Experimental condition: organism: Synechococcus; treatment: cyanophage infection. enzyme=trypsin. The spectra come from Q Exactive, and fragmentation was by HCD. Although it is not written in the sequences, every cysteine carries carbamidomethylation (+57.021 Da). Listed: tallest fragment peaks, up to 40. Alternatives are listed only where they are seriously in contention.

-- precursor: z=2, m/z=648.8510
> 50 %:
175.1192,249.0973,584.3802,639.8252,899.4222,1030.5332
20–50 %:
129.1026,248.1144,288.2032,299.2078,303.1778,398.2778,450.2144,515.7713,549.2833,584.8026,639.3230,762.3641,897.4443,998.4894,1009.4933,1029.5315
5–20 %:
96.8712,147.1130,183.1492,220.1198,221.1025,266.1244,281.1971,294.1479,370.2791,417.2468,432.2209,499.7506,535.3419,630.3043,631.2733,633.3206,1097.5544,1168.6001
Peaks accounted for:
mz,ion
899.4222,y7
175.1192,y1
998.4894,y8
288.2032,y2
762.3641,y6
549.2833,y9^2
584.8026,y10^2
450.2144,y7^2
398.2778,b4
299.2078,b3
1009.4933,b9
633.3206,y5
417.2468,y3
1097.5544,y9
499.7506,y8^2
1168.6001,y10
281.1971,b3-18
432.2209,b8-17^2
370.2791,a4
Ranking: {"KAVVHETDELR": 0.99}
Mods: none
Mass error: +3.1 ppm
Matched intensity: 47%
Bonds covered: 9 of 10
Cleavage: one end was not made by the enzyme
Residues the ladder does not order: T7-D8